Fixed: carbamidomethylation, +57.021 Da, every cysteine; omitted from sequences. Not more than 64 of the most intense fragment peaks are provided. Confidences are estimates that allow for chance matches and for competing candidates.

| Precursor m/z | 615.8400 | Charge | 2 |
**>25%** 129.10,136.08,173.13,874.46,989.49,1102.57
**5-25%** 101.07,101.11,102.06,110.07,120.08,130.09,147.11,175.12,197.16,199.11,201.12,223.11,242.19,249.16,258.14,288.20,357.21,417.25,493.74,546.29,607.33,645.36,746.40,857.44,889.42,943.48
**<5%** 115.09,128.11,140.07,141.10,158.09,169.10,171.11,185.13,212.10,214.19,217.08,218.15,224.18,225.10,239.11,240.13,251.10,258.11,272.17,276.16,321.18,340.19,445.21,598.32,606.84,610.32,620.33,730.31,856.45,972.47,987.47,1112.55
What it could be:
1. KIDQTVEELR [99%]
Formula: C52H91N15O19 | Precursor error: +3.2 ppm | Intensity explained: 52% | Organism: Homo sapiens
Fragment matches: 101.07 [immonium Q], 101.11 [a1], 102.06 [immonium E], 158.09 [y1-NH3], 173.13 [int(TV-CO)], 175.12 [y1], 201.12 [int(TV)], 214.19 [a2], 224.18 [b2-H2O], 242.19 [b2], 288.20 [y2], 340.19 [b3-NH3], 357.21 [b3], 417.25 [y3], 546.29 [y4], 606.84 [precursor-H2O 2+], 607.33 [precursor-NH3 2+], 645.36 [y5], 746.40 [y6], 856.45 [y7-H2O], 857.44 [y7-NH3], 874.46 [y7], 943.48 [b8], 972.47 [y8-NH3], 989.49 [y8], 1102.57 [y9]

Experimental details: Material from Homo sapiens was analysed. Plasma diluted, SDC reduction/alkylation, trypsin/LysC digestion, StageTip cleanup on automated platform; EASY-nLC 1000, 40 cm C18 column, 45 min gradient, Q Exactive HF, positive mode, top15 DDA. Sample details: material: blood plasma; clinical group: obesity; extract: undepleted plasma digest. The peptide ions were fragmented by HCD.